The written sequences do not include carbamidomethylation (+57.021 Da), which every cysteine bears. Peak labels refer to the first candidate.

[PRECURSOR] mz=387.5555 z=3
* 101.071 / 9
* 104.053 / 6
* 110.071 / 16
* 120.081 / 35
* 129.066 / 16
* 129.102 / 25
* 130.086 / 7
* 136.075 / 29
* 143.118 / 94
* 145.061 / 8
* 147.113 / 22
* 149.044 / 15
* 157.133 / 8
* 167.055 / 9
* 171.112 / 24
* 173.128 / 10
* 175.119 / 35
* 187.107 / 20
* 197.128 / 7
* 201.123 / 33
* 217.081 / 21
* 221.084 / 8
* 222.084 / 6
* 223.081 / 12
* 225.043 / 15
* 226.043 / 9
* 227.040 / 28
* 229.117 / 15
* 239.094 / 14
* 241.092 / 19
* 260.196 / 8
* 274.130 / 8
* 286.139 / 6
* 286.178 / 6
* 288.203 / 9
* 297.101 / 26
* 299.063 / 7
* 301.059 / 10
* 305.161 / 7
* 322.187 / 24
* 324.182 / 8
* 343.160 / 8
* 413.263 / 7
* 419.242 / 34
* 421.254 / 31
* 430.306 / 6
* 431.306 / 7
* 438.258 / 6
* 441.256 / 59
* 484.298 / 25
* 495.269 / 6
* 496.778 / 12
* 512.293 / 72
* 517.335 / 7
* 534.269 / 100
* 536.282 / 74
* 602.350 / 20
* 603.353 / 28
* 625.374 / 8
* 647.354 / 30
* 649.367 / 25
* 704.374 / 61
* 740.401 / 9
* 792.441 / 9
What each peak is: 175.119 -> y1; 322.187 -> y2; 421.254 -> y3; 536.282 -> y4; 649.367 -> y5; 441.256 -> b4; 512.293 -> b5; 625.374 -> b6; 740.401 -> b7; 305.161 -> y2-NH3; 495.269 -> b5-NH3; 413.263 -> a4; 484.298 -> a5; 120.081 -> immonium F
Sequence: RLNGALDVFR
Assignment confidence: confident, 99%
Runners-up: none in contention
Modified residues: none | Calculated mass: 1159.6462 Da | Bonds covered: 6 of 9
Probable second peptide in the scan: AGLDMLR (2+, m/z 388.21): 129.066 -> b2; 288.203 -> y2; 419.242 -> y3; 534.269 -> y4; 647.354 -> y5; 704.374 -> y6

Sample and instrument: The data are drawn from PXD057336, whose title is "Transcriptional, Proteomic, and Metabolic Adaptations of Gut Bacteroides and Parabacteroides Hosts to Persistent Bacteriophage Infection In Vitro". The enzyme used for digestion was trypsin. Acquisition: HCD on Orbitrap Exploris 480.